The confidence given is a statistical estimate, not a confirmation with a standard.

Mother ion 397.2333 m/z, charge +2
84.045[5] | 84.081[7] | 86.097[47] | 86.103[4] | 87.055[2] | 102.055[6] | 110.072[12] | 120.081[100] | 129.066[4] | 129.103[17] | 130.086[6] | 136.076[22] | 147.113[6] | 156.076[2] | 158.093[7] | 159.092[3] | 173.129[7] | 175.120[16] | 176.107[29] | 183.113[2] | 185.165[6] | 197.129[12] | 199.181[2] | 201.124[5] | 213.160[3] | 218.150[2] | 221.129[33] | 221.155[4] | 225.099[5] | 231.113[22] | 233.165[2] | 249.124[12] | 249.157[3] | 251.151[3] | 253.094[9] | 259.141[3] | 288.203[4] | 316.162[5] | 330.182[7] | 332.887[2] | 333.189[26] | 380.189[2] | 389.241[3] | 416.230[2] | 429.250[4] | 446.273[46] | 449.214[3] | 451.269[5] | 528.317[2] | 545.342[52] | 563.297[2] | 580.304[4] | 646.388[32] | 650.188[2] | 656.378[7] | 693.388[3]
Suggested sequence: FTVLGTR
How sure: 0.99
Not ruled out: none found
Monoisotopic mass: 792.4494 Da; Mass error: +3.3 ppm; Intensity explained: 68%; Bonds covered: 5 of 6; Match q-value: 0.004; Precursor neutral mass: 792.452 Da; Specificity: one end was not made by the enzyme; Order not fixed by the main ion series: G5-T6
Labelled peaks: 86.097 (L/I immonium), 120.081 (F immonium), 158.093 (y1-NH3), 173.129 (internal TV-CO), 175.120 (y1), 183.113 (internal TV-H2O), 185.165 (internal VL-CO), 201.124 (internal TV), 213.160 (internal VL), 221.129 (a2), 231.113 (b2-H2O), 249.124 (b2), 259.141 (y2-NH3), 316.162 (y3-NH3), 330.182 (b3-H2O), 333.189 (y3), 429.250 (y4-NH3), 446.273 (y4), 528.317 (y5-NH3), 545.342 (y5), 646.388 (y6)

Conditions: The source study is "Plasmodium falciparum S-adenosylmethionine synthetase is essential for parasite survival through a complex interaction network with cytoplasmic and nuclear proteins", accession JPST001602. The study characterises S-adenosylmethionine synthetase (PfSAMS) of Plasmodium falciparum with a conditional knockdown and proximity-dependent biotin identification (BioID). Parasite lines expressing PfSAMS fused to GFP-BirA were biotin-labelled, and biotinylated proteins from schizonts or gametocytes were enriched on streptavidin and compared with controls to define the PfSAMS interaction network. Conditions of this sample: organism: Plasmodium falciparum; strain: NF54; extract: streptavidin pull-down of biotinylated proteins; method: nanoLC-MS/MS Orbitrap Exploris 480 DDA positive mode. Proteolysis: trypsin. Method used for fragmentation: HCD.